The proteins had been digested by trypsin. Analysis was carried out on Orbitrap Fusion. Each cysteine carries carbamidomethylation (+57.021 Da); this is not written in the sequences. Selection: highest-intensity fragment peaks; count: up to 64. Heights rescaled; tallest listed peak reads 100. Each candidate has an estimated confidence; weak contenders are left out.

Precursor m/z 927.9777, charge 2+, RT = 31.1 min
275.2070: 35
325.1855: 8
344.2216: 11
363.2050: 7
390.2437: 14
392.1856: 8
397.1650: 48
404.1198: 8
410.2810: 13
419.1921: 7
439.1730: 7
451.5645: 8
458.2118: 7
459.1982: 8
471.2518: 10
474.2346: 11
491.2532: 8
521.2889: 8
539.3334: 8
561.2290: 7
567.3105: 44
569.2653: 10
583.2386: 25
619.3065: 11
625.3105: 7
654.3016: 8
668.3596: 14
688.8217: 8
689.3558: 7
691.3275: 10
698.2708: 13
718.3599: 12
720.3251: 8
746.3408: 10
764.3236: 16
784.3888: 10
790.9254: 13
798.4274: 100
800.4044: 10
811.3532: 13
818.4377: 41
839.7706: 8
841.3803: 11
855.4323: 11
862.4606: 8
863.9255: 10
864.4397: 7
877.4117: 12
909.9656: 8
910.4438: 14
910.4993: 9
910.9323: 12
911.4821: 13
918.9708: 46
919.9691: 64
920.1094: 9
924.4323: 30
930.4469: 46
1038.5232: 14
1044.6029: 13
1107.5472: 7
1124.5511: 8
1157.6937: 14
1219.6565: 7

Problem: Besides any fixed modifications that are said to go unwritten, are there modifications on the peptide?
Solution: No modifications to list.

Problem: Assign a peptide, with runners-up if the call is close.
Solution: MQHWDILLSNQVDKK, probability 99%

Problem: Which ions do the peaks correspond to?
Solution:
y2 275.2070
b3 397.1650
internal HWD 439.1730
internal QVDK 471.2518
b4 583.2386
b5 698.2708
y13^2 798.4274
b6 811.3532
y7 818.4377
y14^2 862.4606
p-H2O^2 918.9708
b7 924.4323
y9 1044.6029
b9 1124.5511
y10 1157.6937